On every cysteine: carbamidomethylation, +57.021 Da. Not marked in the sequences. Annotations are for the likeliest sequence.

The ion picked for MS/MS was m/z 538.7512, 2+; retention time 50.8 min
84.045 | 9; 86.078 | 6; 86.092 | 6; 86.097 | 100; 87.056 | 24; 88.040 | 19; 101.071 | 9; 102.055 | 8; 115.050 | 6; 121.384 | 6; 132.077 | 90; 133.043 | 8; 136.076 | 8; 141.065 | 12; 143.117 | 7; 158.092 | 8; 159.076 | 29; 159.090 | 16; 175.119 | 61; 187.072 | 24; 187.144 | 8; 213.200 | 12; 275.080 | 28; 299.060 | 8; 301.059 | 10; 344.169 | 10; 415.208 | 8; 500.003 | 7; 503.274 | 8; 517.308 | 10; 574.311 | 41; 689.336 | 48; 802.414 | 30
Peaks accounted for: 86.097: immonium L/I | 87.056: a1 | 88.040: immonium D | 133.043: immonium C(cam) | 158.092: y1-NH3 | 159.076: internal DA-CO | 159.090: immonium W | 175.119: y1 | 187.072: internal DA | 275.080: b2 | 344.169: y2-NH3 | 415.208: y3-NH3 | 503.274: y4 | 574.311: y5 | 689.336: y6 | 802.414: y7
Match: NCLDAAAWR
Confidence: very high
Modified residues: only the fixed ones
Formula: C45H69N15O14S
Precursor error: +0.9 ppm
Intensity explained: 68%
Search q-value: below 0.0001
From protein: UDP-glucose 6-dehydrogenase (NS220_12580, A0A147EV53)
Protein positions: 421-429
Order not fixed by the main ion series: N1-C2, A6-W8

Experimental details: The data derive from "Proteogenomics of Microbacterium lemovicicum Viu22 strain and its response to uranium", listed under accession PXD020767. Sample species: Microbacterium sp. LEw-1055. Conditions of this sample: strain: Viu22. Proteolysis: trypsin. Instrument of acquisition: Q Exactive HF.